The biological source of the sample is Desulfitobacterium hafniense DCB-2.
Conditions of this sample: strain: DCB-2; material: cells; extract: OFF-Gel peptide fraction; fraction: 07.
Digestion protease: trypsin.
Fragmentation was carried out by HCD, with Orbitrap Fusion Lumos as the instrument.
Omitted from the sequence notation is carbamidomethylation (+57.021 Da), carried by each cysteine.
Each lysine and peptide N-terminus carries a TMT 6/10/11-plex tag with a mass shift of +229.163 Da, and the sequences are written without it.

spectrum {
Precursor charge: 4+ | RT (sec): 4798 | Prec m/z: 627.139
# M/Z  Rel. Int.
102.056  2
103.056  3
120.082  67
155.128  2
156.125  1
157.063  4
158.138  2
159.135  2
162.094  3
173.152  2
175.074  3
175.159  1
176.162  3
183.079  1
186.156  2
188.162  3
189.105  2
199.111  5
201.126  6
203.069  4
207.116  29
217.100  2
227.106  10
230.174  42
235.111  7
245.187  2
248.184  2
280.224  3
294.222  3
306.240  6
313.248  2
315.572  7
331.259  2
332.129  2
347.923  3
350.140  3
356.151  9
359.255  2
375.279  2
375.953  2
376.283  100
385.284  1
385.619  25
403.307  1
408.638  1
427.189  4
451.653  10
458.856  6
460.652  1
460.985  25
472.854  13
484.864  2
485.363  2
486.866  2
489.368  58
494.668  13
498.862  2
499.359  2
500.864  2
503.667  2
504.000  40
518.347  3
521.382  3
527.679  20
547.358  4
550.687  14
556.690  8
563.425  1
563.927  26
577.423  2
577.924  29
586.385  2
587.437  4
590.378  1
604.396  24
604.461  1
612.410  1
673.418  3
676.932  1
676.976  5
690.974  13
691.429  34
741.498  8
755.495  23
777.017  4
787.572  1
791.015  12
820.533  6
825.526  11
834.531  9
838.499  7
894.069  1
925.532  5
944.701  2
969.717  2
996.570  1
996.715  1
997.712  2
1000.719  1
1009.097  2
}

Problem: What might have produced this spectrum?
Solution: {"KKPIPEEASFSDLK": "99%"}

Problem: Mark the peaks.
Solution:
102.06  immonium E
120.08  immonium F
175.07  SD-28 internal
199.11  PE-28 internal
203.07  SD internal
207.12  SF-28 internal
217.10  SF-18 internal
227.11  PE internal
230.17  intact tag
235.11  SF internal
245.19  y2^2
294.22  b1^2
315.57  b2^3
332.13  FSD-18 internal
347.92  b3^3
350.14  FSD internal
356.15  PEE internal
359.26  y1-17
376.28  y1
385.62  b4^3
427.19  PEEA internal
460.99  b6^3
472.85  b2^2
489.37  y2
504.00  b7^3
521.38  b3^2
527.68  b8^3
556.69  b9^3
577.92  b4^2
586.39  y3-18
587.44  b1
604.40  y3
673.42  y4-18
690.97  b6^2
691.43  y4
755.50  b7^2
791.02  b8^2
825.53  b9-18^2
834.53  b9^2
838.50  y5
925.53  y6
944.70  b2
996.57  y7
1009.10  b12^2

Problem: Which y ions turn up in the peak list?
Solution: y1, y2, y3, y4, y5, y6 and y7.

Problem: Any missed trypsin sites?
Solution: Uncut after K1; total 1.

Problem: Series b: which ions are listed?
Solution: b1, b2, b3, b4, b6, b7, b8, b9 and b12.

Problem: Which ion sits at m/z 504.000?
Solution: m/z 504.000 is assigned as b7^3, that is, the first 7 residues (KKPIPEE), charge 3+.